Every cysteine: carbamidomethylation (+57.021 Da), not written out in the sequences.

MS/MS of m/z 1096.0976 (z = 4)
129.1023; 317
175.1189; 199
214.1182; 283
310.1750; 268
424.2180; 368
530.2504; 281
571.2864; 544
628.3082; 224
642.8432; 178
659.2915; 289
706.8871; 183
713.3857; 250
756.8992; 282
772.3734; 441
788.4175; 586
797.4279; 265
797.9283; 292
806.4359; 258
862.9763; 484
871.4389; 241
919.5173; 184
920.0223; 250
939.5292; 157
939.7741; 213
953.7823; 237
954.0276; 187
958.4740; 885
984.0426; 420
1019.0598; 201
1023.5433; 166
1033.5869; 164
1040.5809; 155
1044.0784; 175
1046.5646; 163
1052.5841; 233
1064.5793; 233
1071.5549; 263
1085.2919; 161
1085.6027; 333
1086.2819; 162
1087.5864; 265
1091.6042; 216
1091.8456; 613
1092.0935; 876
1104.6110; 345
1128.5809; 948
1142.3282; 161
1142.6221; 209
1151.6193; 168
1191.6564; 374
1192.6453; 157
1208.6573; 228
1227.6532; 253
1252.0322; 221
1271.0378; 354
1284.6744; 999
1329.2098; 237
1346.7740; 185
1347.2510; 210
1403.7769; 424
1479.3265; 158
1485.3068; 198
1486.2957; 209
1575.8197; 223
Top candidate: [-17.0265]-QVVNFGPGPAKLPHSVLLEIQKELLDYKGVGISVLEMSHR (0.99)
Chemical formula: C200H322N52O56S; Precursor mass error: -1.3 ppm; Intensity explained: 78%; Backbone bonds with an ion: 26 of 39; Protein: Phosphoserine aminotransferase (PSAT1, Q9Y617); Position in protein: 6-45; Neutral mass: 4380.361 Da; Order not shown by the fragments: Q1-V3, P7-L12, P13-H14, E23-D26, M37-H39
Fragment matches:
129.1023; 317 <unknown>
175.1189; 199 <y1+>
214.1182; 283 <internal VN>
310.1750; 268 <b3+>
424.2180; 368 <b4+>
530.2504; 281 <y4+>
571.2864; 544 <b5+>
628.3082; 224 <b6+>
642.8432; 178 <y12++>
659.2915; 289 <y5+>
706.8871; 183 <y13++>
713.3857; 250 <b14++>
756.8992; 282 <b15++>
772.3734; 441 <y6+>
788.4175; 586 <y14++>
797.4279; 265 <b16-H2O++>
797.9283; 292 <b16-NH3++>
806.4359; 258 <b16++>
862.9763; 484 <b17++>
871.4389; 241 <y7+>
919.5173; 184 <b18++>
920.0223; 250 <b18++ iso1>
939.5292; 157 <unknown>
939.7741; 213 <unknown>
953.7823; 237 <unknown>
954.0276; 187 <unknown>
958.4740; 885 <y8+>
984.0426; 420 <b19++>
1019.0598; 201 <unknown>
1023.5433; 166 <y18++>
1033.5869; 164 <unknown>
1040.5809; 155 <b20++>
1044.0784; 175 <unknown>
1046.5646; 163 <unknown>
1052.5841; 233 <unknown>
1064.5793; 233 <unknown>
1071.5549; 263 <y9+>
1085.2919; 161 <unknown>
1085.6027; 333 <unknown>
1086.2819; 162 <unknown>
1087.5864; 265 <y19++>
1091.6042; 216 <parent-H2O++++>
1091.8456; 613 <parent-NH3++++>
1092.0935; 876 <parent-NH3++++ iso1>
1104.6110; 345 <b21++>
1128.5809; 948 <y10+>
1142.3282; 161 <unknown>
1142.6221; 209 <y20-H2O++>
1151.6193; 168 <y20++>
1191.6564; 374 <b12+>
1192.6453; 157 <unknown>
1208.6573; 228 <unknown>
1227.6532; 253 <y11+>
1252.0322; 221 <y34+++>
1271.0378; 354 <y35+++>
1284.6744; 999 <y12+>
1329.2098; 237 <y23++>
1346.7740; 185 <unknown>
1347.2510; 210 <unknown>
1403.7769; 424 <b26++>
1479.3265; 158 <unknown>
1485.3068; 198 <b27++>
1486.2957; 209 <unknown>
1575.8197; 223 <y14+>

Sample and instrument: Derived from Homo sapiens. Protein digestion was performed with trypsin. Precursor fragmentation: HCD.